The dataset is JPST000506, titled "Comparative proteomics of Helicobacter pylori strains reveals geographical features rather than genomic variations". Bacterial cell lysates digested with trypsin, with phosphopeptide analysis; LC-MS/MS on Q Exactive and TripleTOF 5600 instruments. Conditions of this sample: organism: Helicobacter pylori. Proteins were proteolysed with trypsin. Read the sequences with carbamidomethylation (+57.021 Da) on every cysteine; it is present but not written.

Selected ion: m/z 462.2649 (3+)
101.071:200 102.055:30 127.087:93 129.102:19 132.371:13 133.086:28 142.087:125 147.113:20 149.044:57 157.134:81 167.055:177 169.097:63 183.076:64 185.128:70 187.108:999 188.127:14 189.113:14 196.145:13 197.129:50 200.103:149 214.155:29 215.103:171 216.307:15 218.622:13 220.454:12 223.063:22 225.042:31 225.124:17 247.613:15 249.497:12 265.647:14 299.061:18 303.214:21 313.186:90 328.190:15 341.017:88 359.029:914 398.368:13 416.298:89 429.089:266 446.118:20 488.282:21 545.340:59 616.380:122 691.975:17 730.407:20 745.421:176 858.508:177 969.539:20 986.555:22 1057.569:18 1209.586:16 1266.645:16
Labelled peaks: {"101.071": "immonium Q", "102.055": "immonium E", "129.102": "y(1)-H2O", "147.113": "y(1)", "187.108": "a(2)", "215.103": "b(2)", "303.214": "y(2)", "313.186": "int LAQ", "328.190": "b(3)", "416.298": "y(3)", "545.340": "y(4)", "616.380": "y(5)", "745.421": "y(6)", "858.508": "y(7)", "969.539": "y(8)-NH3", "986.555": "y(8)"}
Ranked matches:
#1 DVLAQLEAELRK [99%]
Modifications: none
Theoretical neutral mass: 1383.7722 Da
Precursor error: +0.5 ppm
Bonds covered: 10 of 11
Order not fixed by the main ion series: D1-V2